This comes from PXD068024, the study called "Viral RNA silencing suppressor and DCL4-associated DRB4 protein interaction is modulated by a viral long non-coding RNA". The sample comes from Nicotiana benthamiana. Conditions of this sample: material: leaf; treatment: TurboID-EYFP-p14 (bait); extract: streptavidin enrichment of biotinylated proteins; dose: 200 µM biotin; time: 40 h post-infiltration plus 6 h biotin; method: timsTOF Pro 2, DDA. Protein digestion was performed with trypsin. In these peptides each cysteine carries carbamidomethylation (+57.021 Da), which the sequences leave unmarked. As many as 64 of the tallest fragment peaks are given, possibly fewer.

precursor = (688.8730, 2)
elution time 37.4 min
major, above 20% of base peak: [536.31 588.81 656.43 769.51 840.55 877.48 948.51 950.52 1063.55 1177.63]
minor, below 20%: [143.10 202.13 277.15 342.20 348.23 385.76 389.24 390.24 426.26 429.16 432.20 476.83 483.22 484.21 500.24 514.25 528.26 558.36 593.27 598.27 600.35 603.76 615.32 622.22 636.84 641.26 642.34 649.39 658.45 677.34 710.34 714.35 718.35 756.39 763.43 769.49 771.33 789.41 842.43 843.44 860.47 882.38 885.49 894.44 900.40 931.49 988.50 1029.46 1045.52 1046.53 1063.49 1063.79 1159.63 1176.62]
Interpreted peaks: {"389.24": "y3 +LEK", "536.31": "y4 +F", "649.39": "y5 +I", "763.43": "y6 +N", "877.48": "y7 +N", "948.51": "y8 +A", "1063.55": "y9 +D", "1176.62": "y10 +I", "588.81": "y10++", "988.50": "b9", "931.49": "y8-NH3", "1045.52": "y9-H2O", "1046.53": "y9-NH3", "636.84": "y11-NH3++", "710.34": "b7-H2O"}
Peptide: SLIDANNIFLEK
Confidence: 99%
PTMs: none | Precursor mass error: -2.4 ppm | Intensity explained: 36% | Measured neutral mass: 1375.731 Da | Order taken from the database: S1-L2, L10-K12